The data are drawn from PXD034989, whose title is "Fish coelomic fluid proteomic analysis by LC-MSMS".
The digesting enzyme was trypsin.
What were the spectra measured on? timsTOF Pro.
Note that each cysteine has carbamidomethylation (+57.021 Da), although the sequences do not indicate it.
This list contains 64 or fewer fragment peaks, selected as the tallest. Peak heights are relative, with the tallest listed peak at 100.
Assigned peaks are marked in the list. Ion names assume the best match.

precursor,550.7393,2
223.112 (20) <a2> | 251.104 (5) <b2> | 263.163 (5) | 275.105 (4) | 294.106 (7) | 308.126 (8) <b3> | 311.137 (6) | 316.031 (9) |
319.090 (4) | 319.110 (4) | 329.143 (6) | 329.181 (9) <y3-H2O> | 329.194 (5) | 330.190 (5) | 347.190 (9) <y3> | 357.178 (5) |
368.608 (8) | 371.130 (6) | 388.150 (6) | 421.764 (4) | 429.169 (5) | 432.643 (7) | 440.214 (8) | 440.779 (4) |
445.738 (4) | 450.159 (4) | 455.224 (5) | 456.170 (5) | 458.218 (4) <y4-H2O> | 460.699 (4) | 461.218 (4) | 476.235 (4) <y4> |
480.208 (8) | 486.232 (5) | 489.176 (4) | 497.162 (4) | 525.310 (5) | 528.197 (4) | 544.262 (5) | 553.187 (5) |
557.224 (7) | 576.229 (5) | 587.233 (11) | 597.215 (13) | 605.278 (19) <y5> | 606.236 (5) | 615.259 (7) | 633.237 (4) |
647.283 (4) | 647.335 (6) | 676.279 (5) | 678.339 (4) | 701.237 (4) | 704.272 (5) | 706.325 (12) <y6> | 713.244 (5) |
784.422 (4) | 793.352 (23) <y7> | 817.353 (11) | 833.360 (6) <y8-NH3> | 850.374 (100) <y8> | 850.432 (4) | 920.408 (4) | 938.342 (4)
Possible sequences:
* SYGSTEEEAK, 99%
PTMs: none; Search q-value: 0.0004; Precursor neutral mass: 1099.464 Da; Stretches of unproven order: S1-Y2, E8-K10